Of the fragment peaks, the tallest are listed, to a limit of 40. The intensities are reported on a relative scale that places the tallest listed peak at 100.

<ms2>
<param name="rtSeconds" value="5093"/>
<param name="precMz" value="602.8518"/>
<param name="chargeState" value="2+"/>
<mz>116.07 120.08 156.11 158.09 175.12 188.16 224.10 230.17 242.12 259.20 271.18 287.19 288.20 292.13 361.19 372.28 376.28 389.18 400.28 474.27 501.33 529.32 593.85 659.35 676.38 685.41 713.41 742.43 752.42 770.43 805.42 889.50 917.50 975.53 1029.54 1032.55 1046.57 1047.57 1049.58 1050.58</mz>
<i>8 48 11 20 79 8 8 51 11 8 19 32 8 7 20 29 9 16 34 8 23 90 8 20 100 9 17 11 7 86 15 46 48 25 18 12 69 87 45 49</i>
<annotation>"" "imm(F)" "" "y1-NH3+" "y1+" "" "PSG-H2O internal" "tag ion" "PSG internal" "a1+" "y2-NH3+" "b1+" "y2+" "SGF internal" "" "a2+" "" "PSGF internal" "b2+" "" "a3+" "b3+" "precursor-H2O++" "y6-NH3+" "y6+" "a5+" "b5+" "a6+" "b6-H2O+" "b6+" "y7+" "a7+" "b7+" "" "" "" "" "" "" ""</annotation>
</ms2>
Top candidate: [TMT6plex]-GIEPSGFLR, 0.99
Chemical formula: C52[13C]4H90N13[15N]O15
Calculated mass: 1203.6815 Da
Precursor error: +6.3 ppm
Intensity explained: 70%
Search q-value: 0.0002
Organism: Desulfitobacterium hafniense
Measured neutral mass: 1203.689 Da
Residues the ladder does not order: P4-S5

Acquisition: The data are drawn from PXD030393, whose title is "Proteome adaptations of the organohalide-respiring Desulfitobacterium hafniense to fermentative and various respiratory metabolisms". The sample under study is from Desulfitobacterium hafniense DCB-2. Sample details: strain: DCB-2; material: cells; extract: OFF-Gel peptide fraction; fraction: 07. The protein sample was treated with trypsin for digestion. The fragmentation method was HCD, and the measurements were made on Orbitrap Fusion Lumos.